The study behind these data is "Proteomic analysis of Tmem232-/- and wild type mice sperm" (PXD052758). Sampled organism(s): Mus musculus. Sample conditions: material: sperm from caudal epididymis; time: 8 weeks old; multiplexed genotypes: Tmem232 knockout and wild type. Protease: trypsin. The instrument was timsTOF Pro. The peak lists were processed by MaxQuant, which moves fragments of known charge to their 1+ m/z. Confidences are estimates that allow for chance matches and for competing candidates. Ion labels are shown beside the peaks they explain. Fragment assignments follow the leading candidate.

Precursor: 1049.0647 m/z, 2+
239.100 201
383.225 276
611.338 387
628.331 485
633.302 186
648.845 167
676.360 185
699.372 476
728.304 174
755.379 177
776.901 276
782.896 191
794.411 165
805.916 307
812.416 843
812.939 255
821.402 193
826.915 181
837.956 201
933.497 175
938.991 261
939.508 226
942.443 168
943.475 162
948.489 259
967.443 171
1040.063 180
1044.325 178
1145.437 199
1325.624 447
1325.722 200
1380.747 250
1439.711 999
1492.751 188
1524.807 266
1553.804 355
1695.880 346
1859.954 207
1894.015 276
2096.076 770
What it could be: not identified